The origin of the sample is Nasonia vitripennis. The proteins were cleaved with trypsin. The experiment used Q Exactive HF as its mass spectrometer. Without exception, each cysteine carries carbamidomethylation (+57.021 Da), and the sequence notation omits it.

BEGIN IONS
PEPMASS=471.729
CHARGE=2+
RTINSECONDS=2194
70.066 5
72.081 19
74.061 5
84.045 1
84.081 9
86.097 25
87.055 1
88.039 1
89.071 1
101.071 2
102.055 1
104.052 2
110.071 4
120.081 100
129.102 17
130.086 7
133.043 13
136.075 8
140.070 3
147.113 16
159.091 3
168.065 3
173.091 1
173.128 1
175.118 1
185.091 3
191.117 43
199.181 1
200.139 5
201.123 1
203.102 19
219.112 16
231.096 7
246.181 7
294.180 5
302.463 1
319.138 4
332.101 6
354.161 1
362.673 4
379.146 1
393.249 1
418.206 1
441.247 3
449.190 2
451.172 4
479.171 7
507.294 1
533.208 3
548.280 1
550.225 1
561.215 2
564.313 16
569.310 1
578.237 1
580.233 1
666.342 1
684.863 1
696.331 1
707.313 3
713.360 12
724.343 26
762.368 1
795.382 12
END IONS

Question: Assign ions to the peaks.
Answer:
147.113 y1
246.181 y2
393.249 y3
507.294 y4
564.313 y5
724.343 y6
362.673 y6^2
795.382 y7
219.112 b2
379.146 b3
129.102 y1-H2O
130.086 y1-NH3
707.313 y6-NH3
354.161 y6-NH3^2
191.117 a2
319.138 int(GNF)
332.101 int(CGN)
418.206 int(GNFV)
479.171 int(CGNF)
72.081 imm V
84.081 imm K-NH3
87.055 imm N
120.081 imm F
133.043 imm C(cam)

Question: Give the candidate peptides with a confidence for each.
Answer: FACGNFVK
Confidence: 0.99